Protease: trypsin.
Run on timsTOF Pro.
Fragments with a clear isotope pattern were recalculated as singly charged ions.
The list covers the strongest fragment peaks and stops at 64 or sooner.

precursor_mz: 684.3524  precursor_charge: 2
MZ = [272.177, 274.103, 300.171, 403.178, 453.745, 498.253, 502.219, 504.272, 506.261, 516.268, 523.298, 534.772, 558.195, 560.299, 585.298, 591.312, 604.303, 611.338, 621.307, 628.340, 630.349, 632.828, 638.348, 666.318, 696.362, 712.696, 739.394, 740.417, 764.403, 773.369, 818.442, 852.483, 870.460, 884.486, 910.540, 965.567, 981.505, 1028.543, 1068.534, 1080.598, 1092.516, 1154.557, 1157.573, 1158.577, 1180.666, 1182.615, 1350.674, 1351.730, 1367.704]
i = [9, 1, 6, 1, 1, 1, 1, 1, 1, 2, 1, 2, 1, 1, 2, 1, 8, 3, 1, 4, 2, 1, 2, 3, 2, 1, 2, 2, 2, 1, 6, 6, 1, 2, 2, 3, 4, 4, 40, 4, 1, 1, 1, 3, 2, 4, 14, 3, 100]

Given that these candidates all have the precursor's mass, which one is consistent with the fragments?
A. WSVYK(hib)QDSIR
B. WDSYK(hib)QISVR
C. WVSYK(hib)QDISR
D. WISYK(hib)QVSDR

Option D: WISYK(hib)QVSDR.

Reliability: fairly confident
Labelled peaks: 604.303 is y5 | 818.442 is y6 | 981.505 is y7 | 1068.534 is y8 | 534.772 is y8²⁺ | 591.312 is y9²⁺ | 300.171 is b2 | 764.403 is b5 | 272.177 is a2 | 1367.704 is parent | 506.261 is YK(hib)Q internal